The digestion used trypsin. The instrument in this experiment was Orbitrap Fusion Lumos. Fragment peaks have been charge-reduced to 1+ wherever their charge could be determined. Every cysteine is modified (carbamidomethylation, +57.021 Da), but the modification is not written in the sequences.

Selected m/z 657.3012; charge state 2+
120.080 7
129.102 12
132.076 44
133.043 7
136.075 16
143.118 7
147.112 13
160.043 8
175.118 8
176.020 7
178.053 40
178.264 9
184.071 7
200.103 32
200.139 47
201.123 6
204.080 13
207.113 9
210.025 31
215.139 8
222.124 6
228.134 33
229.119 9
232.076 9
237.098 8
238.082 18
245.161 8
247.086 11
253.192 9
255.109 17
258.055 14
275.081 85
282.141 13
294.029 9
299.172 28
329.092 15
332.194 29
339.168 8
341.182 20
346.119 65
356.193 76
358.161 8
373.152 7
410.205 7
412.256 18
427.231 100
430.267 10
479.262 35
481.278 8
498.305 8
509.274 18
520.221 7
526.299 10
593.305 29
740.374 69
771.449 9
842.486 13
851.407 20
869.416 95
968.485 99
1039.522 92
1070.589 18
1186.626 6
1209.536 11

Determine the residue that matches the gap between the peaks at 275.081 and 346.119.
Difference 71.038, in line with alanine (A) (residue mass 71.037).

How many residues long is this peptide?
A total of 11 residues.

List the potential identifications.
NCAVEFNFGQK
Certainty: very high, 99%

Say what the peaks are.
y1 at 147.112; y3 at 332.194; y4 at 479.262; y5 at 593.305; y6 at 740.374; y7 at 869.416; y8 at 968.485; y9 at 1039.522; b2 at 275.081; b3 at 346.119; y1-18 at 129.102; y7-18 at 851.407; b2-17 at 258.055; b3-17 at 329.092; a2 at 247.086; internal VE-28 at 201.123; internal CA-28 at 204.080; internal VE at 229.119; internal CA at 232.076; imm(F) at 120.080; imm(C(cam)) at 133.043

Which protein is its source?
Heterogeneous nuclear ribonucleoprotein U (Hnrnpu, Q8VEK3), residues 428 to 438.

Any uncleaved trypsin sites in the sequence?
No, none.

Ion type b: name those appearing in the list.
b2 and b3.

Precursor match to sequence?
By calculation the m/z is 657.3008, which means an error of +0.6 ppm.